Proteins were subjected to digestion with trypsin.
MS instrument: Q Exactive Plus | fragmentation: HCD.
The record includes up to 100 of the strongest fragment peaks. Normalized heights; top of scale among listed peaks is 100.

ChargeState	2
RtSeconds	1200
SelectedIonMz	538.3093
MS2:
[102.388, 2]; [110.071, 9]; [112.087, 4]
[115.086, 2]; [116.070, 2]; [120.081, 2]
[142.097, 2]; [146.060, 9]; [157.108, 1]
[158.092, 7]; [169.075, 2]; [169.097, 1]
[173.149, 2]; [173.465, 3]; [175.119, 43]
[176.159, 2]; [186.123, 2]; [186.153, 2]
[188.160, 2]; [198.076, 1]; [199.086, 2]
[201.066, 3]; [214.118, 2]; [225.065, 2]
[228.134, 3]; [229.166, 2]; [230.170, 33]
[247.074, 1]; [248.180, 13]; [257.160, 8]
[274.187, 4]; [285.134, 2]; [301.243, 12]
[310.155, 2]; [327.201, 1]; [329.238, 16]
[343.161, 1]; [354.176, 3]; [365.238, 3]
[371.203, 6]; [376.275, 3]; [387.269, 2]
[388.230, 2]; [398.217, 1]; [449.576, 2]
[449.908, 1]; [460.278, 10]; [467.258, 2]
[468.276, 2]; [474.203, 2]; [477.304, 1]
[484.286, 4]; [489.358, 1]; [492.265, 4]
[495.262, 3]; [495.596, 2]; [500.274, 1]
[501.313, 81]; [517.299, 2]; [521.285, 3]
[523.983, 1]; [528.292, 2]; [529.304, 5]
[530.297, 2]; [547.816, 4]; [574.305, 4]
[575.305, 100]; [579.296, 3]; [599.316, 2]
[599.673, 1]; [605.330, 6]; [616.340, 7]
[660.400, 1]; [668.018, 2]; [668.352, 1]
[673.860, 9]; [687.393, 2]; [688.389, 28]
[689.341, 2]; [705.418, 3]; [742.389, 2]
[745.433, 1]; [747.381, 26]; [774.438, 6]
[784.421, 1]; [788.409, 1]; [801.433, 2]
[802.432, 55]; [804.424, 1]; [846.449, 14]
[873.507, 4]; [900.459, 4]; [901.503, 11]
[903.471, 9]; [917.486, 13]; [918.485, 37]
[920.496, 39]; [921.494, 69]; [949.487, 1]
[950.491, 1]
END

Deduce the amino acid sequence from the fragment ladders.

Charge 2+ and m/z 538.3093 put the neutral mass of the precursor at 1074.604 Da.

Take water plus a proton (19.018) as the start and read the y series from the C-terminus:
y1 175.119: +156.101 = R
y2 274.187: +99.068 = V
y3 388.230: +114.043 = N
y4 501.313: +113.083 = L/I
y5 616.340: +115.027 = D
y6 747.381: +131.041 = M
How far from the last y ion to MH+? 328.23 = V with the terminal +229.16

The b series goes from the N-terminus, and its starting value is a proton (1.007):
b1 329.238: +328.231 = V with the terminal +229.16
b2 460.278: +131.040 = M
b3 575.305: +115.027 = D
b4 688.389: +113.084 = L/I
b5 802.432: +114.043 = N
b6 901.503: +99.071 = V
From the last b ion to the whole peptide (MH+ - H2O): 156.10 = R

Matched to [TMT6plex]-VMDLNVR, 1074.606 Da calc. The masses do not tell L from I, so that choice is not read from the ladders.

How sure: very strong
Explained peaks: 112.087: imm. R-17; 157.108: y1-18; 158.092: y1-17; 175.119: y1; 186.123: internal-NV-28; 214.118: internal-NV; 228.134: internal-LN; 230.170: tag ion; 247.074: internal-MD; 257.160: y2-17; 274.187: y2; 301.243: a1; 327.201: internal-LNV; 329.238: b1; 343.161: internal-DLN; 371.203: y3-17; 388.230: y3; 460.278: b2; 474.203: internal-MDLN; 484.286: y4-17; 501.313: y4; 529.304: parent-18^2; 575.305: b3; 599.316: y5-17; 616.340: y5; 688.389: b4; 747.381: y6; 774.438: a5; 784.421: b5-18; 802.432: b5; 873.507: a6; 901.503: b6